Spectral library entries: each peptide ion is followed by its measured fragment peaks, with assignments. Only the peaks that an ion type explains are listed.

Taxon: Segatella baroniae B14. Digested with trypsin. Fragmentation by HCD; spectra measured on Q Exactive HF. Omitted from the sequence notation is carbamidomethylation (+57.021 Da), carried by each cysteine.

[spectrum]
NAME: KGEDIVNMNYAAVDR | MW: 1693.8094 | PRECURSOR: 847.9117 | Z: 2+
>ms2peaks
175.12 | 34 "y1"
186.12 | 4 "b2"
187.11 | 6 "int(VD-CO)"
215.10 | 11 "int(VD)"
290.15 | 9 "y2"
297.16 | 5 "b3-H2O"
302.10 | 9 "int(GED)"
315.17 | 15 "b3"
328.19 | 9 "int(DIV)"
389.21 | 8 "y3"
412.18 | 16 "b4-H2O"
413.17 | 8 "b4-NH3"
415.18 | 6 "int(GEDI)"
430.19 | 41 "b4"
460.25 | 13 "y4"
515.28 | 23 "a5"
525.27 | 6 "b5-H2O"
531.29 | 15 "y5"
543.28 | 24 "b5"
614.35 | 13 "a6"
633.32 | 38 "y11²⁺"
642.35 | 26 "b6"
694.35 | 15 "y6"
739.36 | 5 "b7-NH3"
756.39 | 6 "b7"
808.39 | 34 "y7"
838.91 | 13 "precursor-H2O²⁺"
839.40 | 33 "precursor-NH3²⁺"
887.43 | 6 "b8"
939.43 | 37 "y8"
1001.47 | 5 "b9"
1036.45 | 8 "y9-NH3"
1053.48 | 100 "y9"
1135.52 | 5 "y10-NH3"
1152.54 | 86 "y10"
1164.53 | 6 "b10"
1265.63 | 34 "y11"
1306.61 | 4 "b12"
1380.66 | 20 "y12"
1509.70 | 8 "y13"
1520.70 | 8 "b14"
1566.72 | 35 "y14"
ID confidence: almost certain

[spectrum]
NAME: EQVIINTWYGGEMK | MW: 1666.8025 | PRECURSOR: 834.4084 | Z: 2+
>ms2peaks
129.10 | 6 "y1-H2O"
130.09 | 4 "y1-NH3"
136.08 | 8 "imm Y"
147.11 | 8 "y1"
159.09 | 8 "imm W"
185.16 | 11 "int(VI-CO)"
199.18 | 5 "int(II-CO)"
200.14 | 3 "int(QV-CO)"
213.16 | 7 "int(VI)"
216.10 | 3 "int(NT)"
227.18 | 3 "int(II)"
228.13 | 7 "int(QV)"
230.11 | 4 "a2"
240.10 | 81 "b2-H2O"
241.08 | 12 "b2-NH3"
244.09 | 5 "int(GGE)"
258.11 | 95 "b2"
278.15 | 15 "y2"
329.18 | 7 "a3"
339.17 | 100 "b3-H2O"
341.22 | 4 "int(QVI)"
357.18 | 67 "b3"
402.18 | 5 "int(NTW)"
442.27 | 7 "a4"
452.25 | 26 "b4-H2O"
464.22 | 14 "y4"
470.26 | 21 "b4"
521.24 | 56 "y5"
565.24 | 5 "int(NTWY)"
565.33 | 4 "b5-H2O"
666.29 | 3 "y6-H2O"
684.30 | 54 "y6"
870.38 | 33 "y7"
953.42 | 4 "y8-H2O"
971.43 | 35 "y8"
1067.46 | 7 "y9-H2O"
1068.45 | 19 "y9-NH3"
1085.47 | 84 "y9"
1180.55 | 6 "y10-H2O"
1181.53 | 13 "y10-NH3"
1198.56 | 85 "y10"
1293.63 | 3 "y11-H2O"
1294.62 | 6 "y11-NH3"
1311.64 | 46 "y11"
1410.71 | 23 "y12"
ID confidence: almost certain

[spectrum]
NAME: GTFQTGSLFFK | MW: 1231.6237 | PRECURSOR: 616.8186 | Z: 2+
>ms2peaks
86.10 | 22 "imm L/I"
101.07 | 5 "imm Q"
120.08 | 100 "imm F"
129.10 | 10 "y1-H2O"
130.09 | 7 "y1-NH3"
131.08 | 8 "a2"
141.07 | 3 "b2-H2O"
147.11 | 14 "y1"
159.08 | 7 "b2"
276.13 | 17 "int(FQ)"
288.13 | 14 "b3-H2O"
294.18 | 20 "y2"
405.21 | 2 "int(GSLF)"
441.25 | 15 "y3"
455.25 | 7 "y8-H2O²⁺"
528.78 | 3 "y9-H2O²⁺"
529.27 | 3 "y9-NH3²⁺"
554.33 | 5 "y4"
641.37 | 4 "y5"
698.39 | 24 "y6"
781.43 | 3 "y7-H2O"
799.43 | 42 "y7"
909.48 | 5 "y8-H2O"
910.47 | 19 "y8-NH3"
927.49 | 9 "y8"
1074.57 | 5 "y9"
ID confidence: almost certain

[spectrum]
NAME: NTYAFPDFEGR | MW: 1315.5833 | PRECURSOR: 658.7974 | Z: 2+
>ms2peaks
120.08 | 13 "imm F"
136.08 | 46 "imm Y"
175.12 | 5 "y1"
188.10 | 19 "a2"
198.09 | 11 "b2-H2O"
207.11 | 4 "int(YA-CO)"
213.09 | 2 "int(PD)"
216.10 | 23 "b2"
219.11 | 2 "int(AF)"
232.14 | 12 "y2"
235.11 | 7 "int(YA)"
237.12 | 4 "int(TY-CO)"
247.11 | 2 "int(TY-H2O)"
265.12 | 4 "int(TY)"
318.14 | 3 "int(TYA-H2O)"
334.14 | 3 "int(FEG)"
336.16 | 3 "int(TYA)"
351.17 | 4 "a3"
360.15 | 3 "int(FPD)"
360.67 | 6 "y6²⁺"
361.15 | 12 "b3-H2O"
362.14 | 4 "b3-NH3"
379.16 | 19 "b3"
432.19 | 3 "b4-H2O"
433.17 | 4 "b4-NH3"
434.20 | 4 "y7²⁺"
450.20 | 12 "b4"
508.25 | 31 "y4"
623.28 | 8 "y5"
703.30 | 5 "y6-NH3"
720.33 | 100 "y6"
850.38 | 3 "y7-NH3"
867.40 | 46 "y7"
938.43 | 60 "y8"
1101.50 | 41 "y9"
ID confidence: almost certain

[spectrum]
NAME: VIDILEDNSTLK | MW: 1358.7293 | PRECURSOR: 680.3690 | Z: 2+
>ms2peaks
102.06 | 3 "imm E"
129.10 | 21 "y1-H2O"
130.09 | 6 "y1-NH3"
147.11 | 12 "y1"
185.16 | 100 "a2"
199.18 | 7 "int(IL-CO)"
201.12 | 25 "int(ID-CO)"
213.16 | 37 "b2"
227.17 | 4 "int(IL)"
229.12 | 19 "int(ID)"
243.13 | 4 "int(LE)"
260.20 | 8 "y2"
328.19 | 81 "b3"
342.20 | 13 "int(IDI)"
361.24 | 7 "y3"
413.28 | 13 "a4"
441.27 | 12 "b4"
448.28 | 8 "y4"
471.25 | 4 "int(DILE)"
562.32 | 18 "y5"
677.35 | 21 "y6"
788.37 | 6 "y7-H2O"
806.39 | 45 "y7"
901.46 | 4 "y8-H2O"
919.47 | 61 "y8"
1032.56 | 19 "y9"
1129.57 | 5 "y10-H2O"
1130.57 | 6 "y10-NH3"
1147.58 | 69 "y10"
1260.66 | 4 "y11"
ID confidence: almost certain